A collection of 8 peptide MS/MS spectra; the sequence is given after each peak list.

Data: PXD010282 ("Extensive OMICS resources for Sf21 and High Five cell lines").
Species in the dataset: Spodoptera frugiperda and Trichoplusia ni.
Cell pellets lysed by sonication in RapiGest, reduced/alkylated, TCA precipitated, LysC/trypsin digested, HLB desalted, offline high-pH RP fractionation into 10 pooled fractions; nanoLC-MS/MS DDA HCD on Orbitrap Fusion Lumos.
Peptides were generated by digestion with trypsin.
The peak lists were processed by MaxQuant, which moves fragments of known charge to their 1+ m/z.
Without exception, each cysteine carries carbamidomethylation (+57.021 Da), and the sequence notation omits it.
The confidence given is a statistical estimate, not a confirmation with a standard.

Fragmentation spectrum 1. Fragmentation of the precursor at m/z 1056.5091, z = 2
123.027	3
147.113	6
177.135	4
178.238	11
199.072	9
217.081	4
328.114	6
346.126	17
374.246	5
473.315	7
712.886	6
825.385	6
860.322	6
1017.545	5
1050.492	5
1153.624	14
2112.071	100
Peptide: [Acetyl]-SSEIDDNGVHIESVDVNLK
Estimated confidence: fairly high, 90%
Peaks accounted for: 147.113 y1+, 199.072 b2-H2O+, 217.081 b2+, 328.114 b3-H2O+, 346.126 b3+, 374.246 y3+, 473.315 y4+, 860.322 b8+, 1153.624 y10+

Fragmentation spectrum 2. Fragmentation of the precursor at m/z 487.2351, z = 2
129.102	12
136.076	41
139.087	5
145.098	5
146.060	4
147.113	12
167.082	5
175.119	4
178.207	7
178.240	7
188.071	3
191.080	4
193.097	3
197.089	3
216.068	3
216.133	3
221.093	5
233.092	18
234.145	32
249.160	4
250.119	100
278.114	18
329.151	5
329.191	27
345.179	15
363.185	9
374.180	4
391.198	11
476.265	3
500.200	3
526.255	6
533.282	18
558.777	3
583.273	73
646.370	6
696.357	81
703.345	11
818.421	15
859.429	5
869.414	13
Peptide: NYLGYESK
Estimated confidence: high, 99%
Peaks accounted for: 129.102 y1-H2O+, 136.076 imm(Y), 147.113 y1+, 193.097 internal GY-CO, 216.133 y2-H2O+, 221.093 internal GY, 234.145 y2+, 250.119 a2+, 278.114 b2+, 345.179 y3-H2O+, 363.185 y3+, 391.198 b3+, 526.255 y4+, 583.273 y5+, 696.357 y6+

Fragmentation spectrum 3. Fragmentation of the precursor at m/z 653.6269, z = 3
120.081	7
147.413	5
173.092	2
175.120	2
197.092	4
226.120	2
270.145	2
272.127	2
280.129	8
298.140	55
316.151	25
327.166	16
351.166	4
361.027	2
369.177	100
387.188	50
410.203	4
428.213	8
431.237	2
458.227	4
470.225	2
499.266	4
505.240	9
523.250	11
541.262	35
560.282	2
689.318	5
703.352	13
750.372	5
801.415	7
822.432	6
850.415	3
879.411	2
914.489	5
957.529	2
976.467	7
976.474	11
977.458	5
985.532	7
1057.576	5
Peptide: RVNEFGFSGEM[Oxidation]EEQQR
Estimated confidence: fairly high, 90%
Peaks accounted for: 120.081 b2-NH3++, 175.120 y1+, 272.127 y4-NH3++, 431.237 y3+, 499.266 b4+, 560.282 y4+, 689.318 y5+, 703.352 b6+, 822.432 a7+, 850.415 b7+, 976.467 b9-H2O+, 977.458 b9-NH3+

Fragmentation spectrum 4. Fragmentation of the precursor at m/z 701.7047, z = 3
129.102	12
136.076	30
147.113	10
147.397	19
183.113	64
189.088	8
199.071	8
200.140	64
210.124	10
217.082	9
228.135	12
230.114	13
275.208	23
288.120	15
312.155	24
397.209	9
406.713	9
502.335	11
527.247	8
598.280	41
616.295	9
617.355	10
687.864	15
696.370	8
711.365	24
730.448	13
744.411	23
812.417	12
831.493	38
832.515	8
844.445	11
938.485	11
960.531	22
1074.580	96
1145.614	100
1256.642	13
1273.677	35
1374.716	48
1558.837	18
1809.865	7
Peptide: QVTSEALTQANETLDNLKK
Estimated confidence: high, 99%
Peaks accounted for: 129.102 y1-H2O+, 147.113 y1+, 189.088 internal TS, 199.071 internal SE-H2O, 200.140 a2+, 210.124 b2-H2O+, 217.082 internal SE, 228.135 b2+, 230.114 internal TQ, 275.208 y2+, 288.120 internal SEA, 312.155 b3-NH3+, 502.335 y4+, 527.247 b5-H2O+, 598.280 b6-H2O+, 616.295 b6+, 617.355 y5+, 687.864 y12++, 711.365 b7-H2O+, 730.448 y6+, 744.411 y13++, 812.417 b8-H2O+, 831.493 y7+, 844.445 y15++, 938.485 y17++, 960.531 y8+, 1074.580 y9+, 1145.614 y10+, 1256.642 y11-NH3+, 1273.677 y11+, 1374.716 y12+, 1558.837 y14+

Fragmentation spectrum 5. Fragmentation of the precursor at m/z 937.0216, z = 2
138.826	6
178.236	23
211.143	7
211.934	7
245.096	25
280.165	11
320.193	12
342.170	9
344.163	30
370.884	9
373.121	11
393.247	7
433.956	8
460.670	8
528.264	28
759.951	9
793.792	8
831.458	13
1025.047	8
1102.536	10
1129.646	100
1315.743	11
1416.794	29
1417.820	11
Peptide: M[Oxidation]PVLTSVPTTLDLALTGK
Estimated confidence: fairly high, 90%
Peaks accounted for: 245.096 b2+, 280.165 b3-CH4SO+, 344.163 b3+, 393.247 b4-CH4SO+, 528.264 internal PTTLD, 1129.646 y11+, 1315.743 y13+, 1416.794 y14+

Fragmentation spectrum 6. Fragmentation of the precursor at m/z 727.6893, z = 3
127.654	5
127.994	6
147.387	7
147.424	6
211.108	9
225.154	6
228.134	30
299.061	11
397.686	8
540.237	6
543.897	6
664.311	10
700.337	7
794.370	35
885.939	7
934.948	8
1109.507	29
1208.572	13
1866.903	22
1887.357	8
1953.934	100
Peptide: VQSPSTVHHVVSEPSSSSSSR
Estimated confidence: fairly high, 90%
Peaks accounted for: 211.108 b2-NH3+, 228.134 b2+, 397.686 y8++, 664.311 y13-H2O++, 794.370 y8+, 1109.507 y11+, 1208.572 y12+, 1866.903 y18+, 1953.934 y19+

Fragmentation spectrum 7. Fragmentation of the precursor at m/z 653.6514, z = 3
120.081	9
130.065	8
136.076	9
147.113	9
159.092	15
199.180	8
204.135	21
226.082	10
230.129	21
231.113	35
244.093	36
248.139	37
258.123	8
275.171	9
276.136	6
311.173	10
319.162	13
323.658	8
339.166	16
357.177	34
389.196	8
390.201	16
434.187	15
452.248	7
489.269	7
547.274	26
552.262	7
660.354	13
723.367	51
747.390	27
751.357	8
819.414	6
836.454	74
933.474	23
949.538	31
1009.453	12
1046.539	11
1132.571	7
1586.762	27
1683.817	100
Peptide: QFPPGHYAQWSILDDGK
Estimated confidence: high, 99%
Peaks accounted for: 120.081 imm(F), 136.076 imm(Y), 147.113 y1+, 159.092 imm(W), 204.135 y2+, 248.139 a2+, 258.123 b2-H2O+, 276.136 b2+, 319.162 y3+, 323.658 b6-H2O++, 389.196 internal PPGH, 434.187 y4+, 547.274 y5+, 660.354 y6+, 747.390 y7+, 933.474 y8+, 1009.453 b9-NH3+, 1132.571 y10+, 1586.762 y14+, 1683.817 y15+

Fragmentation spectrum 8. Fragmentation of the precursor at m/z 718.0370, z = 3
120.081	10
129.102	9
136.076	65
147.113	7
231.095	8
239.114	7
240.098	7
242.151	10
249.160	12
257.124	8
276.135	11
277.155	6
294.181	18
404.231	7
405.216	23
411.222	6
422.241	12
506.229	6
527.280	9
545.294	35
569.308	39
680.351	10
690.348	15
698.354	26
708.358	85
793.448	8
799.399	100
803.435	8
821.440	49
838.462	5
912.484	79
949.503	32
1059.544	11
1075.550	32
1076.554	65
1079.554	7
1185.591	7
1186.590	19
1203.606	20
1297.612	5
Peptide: KTDTVYLQQYLTEFQFK
Estimated confidence: high, 99%
Peaks accounted for: 120.081 imm(F), 129.102 y1-H2O+, 136.076 imm(Y), 147.113 y1+, 242.151 internal LQ, 257.124 internal QQ, 276.135 internal FQ, 277.155 y2-NH3+, 294.181 y2+, 404.231 y3-H2O+, 405.216 y3-NH3+, 411.222 b7++, 422.241 y3+, 506.229 internal TEFQ, 527.280 b5-H2O+, 545.294 b5+, 569.308 y4+, 690.348 b6-H2O+, 698.354 y5+, 708.358 b6+, 793.448 a7+, 799.399 y6+, 803.435 b7-H2O+, 821.440 b7+, 912.484 y7+, 949.503 b8+, 1059.544 b9-H2O+, 1075.550 y8+, 1076.554 parent++, 1185.591 y9-H2O+, 1186.590 y9-NH3+, 1203.606 y9+